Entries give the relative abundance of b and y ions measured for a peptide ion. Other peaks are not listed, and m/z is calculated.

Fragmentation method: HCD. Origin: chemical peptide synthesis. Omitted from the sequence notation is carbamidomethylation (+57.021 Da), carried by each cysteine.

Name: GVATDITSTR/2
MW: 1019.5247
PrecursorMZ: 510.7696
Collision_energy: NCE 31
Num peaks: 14
157.097 795 b2
175.119 209 y1
228.134 379 b3
276.167 45 y2
329.182 97 b4
363.199 190 y3
397.206 83 y7²⁺
432.725 30 y8²⁺
464.246 701 y4
557.293 50 b6
577.330 492 y5
692.357 842 y6
793.405 822 y7
864.442 999 y8

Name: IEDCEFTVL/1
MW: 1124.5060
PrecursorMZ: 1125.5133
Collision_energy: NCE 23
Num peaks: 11
231.170 17 y2
358.161 31 b3
479.286 38 y4
518.192 67 b4
608.329 21 y5
647.234 284 b5
768.360 37 y6
794.303 524 b6
883.387 17 y7
895.350 484 b7
994.419 999 b8

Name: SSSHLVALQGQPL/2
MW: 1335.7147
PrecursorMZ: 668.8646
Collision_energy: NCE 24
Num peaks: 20
132.102 5 y1
229.155 999 y2
357.213 7 y3
398.222 7 b8²⁺
399.162 7 b4
414.235 11 y4
462.251 35 b9²⁺
490.762 20 b10²⁺
512.246 29 b5
542.293 19 y5
554.791 43 b11²⁺
603.317 19 b12²⁺
611.315 87 b6
655.377 11 y6
682.352 76 b7
726.414 10 y7
795.436 107 b8
923.495 90 b9
980.516 35 b10
1108.575 510 b11

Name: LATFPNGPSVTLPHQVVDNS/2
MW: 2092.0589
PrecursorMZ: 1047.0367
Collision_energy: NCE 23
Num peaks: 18
644.340 52 b6
830.446 92 b16²⁺
830.918 999 y16²⁺
879.981 68 b17²⁺
895.427 190 y8
904.452 252 y17²⁺
937.494 143 b18²⁺
954.976 125 y18²⁺
994.515 113 b19²⁺
1008.511 77 y9
1109.559 113 y10
1198.647 115 b12
1295.659 50 y12
1295.699 50 b13
1392.712 97 y13
1449.733 107 y14
1563.776 72 y15
1660.829 385 y16

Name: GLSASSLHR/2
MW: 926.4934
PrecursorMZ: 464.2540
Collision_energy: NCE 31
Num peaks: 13
171.113 377 b2
175.119 274 y1
258.145 188 b3
300.167 155 y5²⁺
312.178 128 y2
335.685 115 y6²⁺
379.201 378 y7²⁺
425.262 63 y3
435.743 45 y8²⁺
512.294 205 y4
599.326 705 y5
670.363 343 y6
757.395 999 y7

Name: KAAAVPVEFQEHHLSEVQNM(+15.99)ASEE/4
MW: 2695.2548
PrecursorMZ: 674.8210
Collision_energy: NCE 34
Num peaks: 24
148.060 999 y1
200.139 79 b2
269.671 63 b6²⁺
271.176 39 b3
277.103 107 y2
342.214 120 b4
364.135 72 y3
441.282 648 b5
538.335 32 b6
591.969 177 b16³⁺
624.992 58 b17³⁺
637.403 66 b7
654.341 82 b12²⁺
667.678 265 b18³⁺
705.692 263 b19³⁺
722.870 42 b13²⁺
754.704 79 b20³⁺
766.446 89 b8
779.412 88 b14²⁺
850.408 73 b23³⁺
887.450 209 b16²⁺
936.984 176 b17²⁺
1001.013 94 b18²⁺
1058.035 44 b19²⁺

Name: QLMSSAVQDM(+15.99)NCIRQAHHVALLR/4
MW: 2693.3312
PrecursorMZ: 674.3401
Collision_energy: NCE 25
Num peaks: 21
175.119 29 y1
242.150 234 b2
354.729 69 y6²⁺
373.190 87 b3
460.222 33 b4
472.324 45 y4
571.393 58 y5
578.972 92 y14³⁺
617.314 143 y15³⁺
660.000 232 y16³⁺
693.023 526 y17³⁺
708.452 44 y6
716.702 383 y18³⁺
717.360 539 b7
745.713 702 y19³⁺
774.723 999 y20³⁺
818.403 709 y21³⁺
856.098 97 y22³⁺
867.954 35 y14²⁺
925.467 83 y15²⁺
989.497 79 y16²⁺

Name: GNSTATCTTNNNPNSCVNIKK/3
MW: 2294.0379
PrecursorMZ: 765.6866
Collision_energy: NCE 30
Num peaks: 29
147.113 152 y1
172.072 52 b2
259.104 52 b3
275.208 309 y2
360.151 251 b4
388.292 78 y3
424.737 22 y7²⁺
431.188 22 b5
502.335 221 y4
530.284 721 y9²⁺
532.236 64 b6
587.306 69 y10²⁺
601.403 106 y5
644.327 64 y11²⁺
701.349 125 y12²⁺
751.873 146 y13²⁺
761.434 130 y6
802.396 156 y14²⁺
848.466 286 y7
882.412 564 y15²⁺
962.509 153 y8
968.454 347 y17²⁺
1059.562 999 y9
1122.448 47 b11
1173.604 149 y10
1236.491 60 b12
1287.647 84 y11
1401.690 71 y12
1502.738 41 y13

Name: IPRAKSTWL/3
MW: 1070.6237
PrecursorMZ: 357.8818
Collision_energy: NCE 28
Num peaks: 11
132.102 452 y1
211.144 19 b2
318.181 82 y2
367.245 19 b3
377.732 37 b7²⁺
431.251 24 y7²⁺
470.772 112 b8²⁺
479.777 999 y8²⁺
566.377 82 b5
653.409 24 b6
754.457 67 b7

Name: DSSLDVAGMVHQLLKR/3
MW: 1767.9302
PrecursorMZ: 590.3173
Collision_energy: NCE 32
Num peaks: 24
175.119 74 y1
203.066 119 b2
290.098 77 b3
303.214 29 y2
397.753 66 y6²⁺
403.182 22 b4
416.298 23 y3
447.288 36 y7²⁺
512.808 23 y8²⁺
518.209 34 b5
529.382 31 y4
541.319 287 y9²⁺
576.837 609 y10²⁺
626.371 399 y11²⁺
657.441 64 y5
683.885 999 y12²⁺
740.427 359 y13²⁺
783.943 427 y14²⁺
794.500 114 y6
827.459 18 y15²⁺
893.568 52 y7
1024.608 11 y8
1081.630 52 y9
1152.667 30 y10

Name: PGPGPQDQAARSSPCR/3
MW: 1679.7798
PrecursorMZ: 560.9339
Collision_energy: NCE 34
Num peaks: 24
155.081 232 b2
175.119 54 y1
216.605 7 y3²⁺
252.134 19 b3
309.156 65 b4
381.687 8 y6²⁺
417.206 15 y7²⁺
432.202 34 y3
452.725 34 y8²⁺
516.754 365 y9²⁺
519.234 23 y4
574.267 179 y10²⁺
606.266 43 y5
625.300 12 b13²⁺
638.297 148 y11²⁺
649.294 29 b7
686.823 592 y12²⁺
715.334 999 y13²⁺
753.841 8 b15²⁺
762.368 7 y6
763.860 467 y14²⁺
777.353 19 b8
792.371 888 y15²⁺
1032.500 12 y9